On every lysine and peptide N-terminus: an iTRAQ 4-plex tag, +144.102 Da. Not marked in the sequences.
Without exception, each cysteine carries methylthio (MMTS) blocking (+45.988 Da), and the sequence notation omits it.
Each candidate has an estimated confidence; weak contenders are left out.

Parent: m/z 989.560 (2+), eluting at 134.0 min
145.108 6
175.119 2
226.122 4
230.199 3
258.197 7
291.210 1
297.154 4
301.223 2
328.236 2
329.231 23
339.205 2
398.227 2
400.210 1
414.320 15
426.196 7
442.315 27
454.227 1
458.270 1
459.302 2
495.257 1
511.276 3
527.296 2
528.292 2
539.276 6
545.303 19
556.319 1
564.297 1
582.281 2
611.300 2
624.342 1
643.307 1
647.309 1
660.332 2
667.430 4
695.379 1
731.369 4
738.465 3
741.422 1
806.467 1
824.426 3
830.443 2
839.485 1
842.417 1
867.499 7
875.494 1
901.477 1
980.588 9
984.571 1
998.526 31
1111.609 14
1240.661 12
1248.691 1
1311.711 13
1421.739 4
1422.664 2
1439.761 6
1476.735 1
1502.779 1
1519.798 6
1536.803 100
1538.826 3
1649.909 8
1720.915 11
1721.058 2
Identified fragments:
  175.119 y1
  545.303 y4
  660.332 y5
  731.369 y6
  830.443 y7
  901.477 y8
  998.526 y9
  1111.609 y10
  556.319 y10++
  1240.661 y11
  1311.711 y12
  1439.761 y13
  1536.803 y14
  1649.909 y15
  1720.915 y16
  258.197 b1
  329.231 b2
  442.315 b3
  667.430 b5
  738.465 b6
  867.499 b7
  980.588 b8
  527.296 y4-H2O
  643.307 y5-NH3
  1421.739 y13-H2O
  1519.798 y14-NH3
  230.199 a1
  414.320 a3
  297.154 int PQA
  339.205 int LPQ
  426.196 int PQAE
  145.108 intact tag
Peptide matches:
#1 IALPQAEIPAVADQLER (confidence 99%)
Mods: only the fixed ones | Chemical formula: C85[13C]3H148N23[15N]O27 | Theoretical neutral mass: 1977.1017 Da | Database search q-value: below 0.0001 | From protein: Aspartyl/glutamyl-tRNA(Asn/Gln) amidotransferase subunit C (gatC, B5EKF7) | Protein's organism: Acidithiobacillus ferrooxidans | Order not fixed by the main ion series: Q14-E16

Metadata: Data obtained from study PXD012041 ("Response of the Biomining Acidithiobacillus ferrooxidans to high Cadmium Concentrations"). Organism(s): Acidithiobacillus ferrooxidans ATCC 53993. Enzyme: trypsin. The data come from TripleTOF 5600.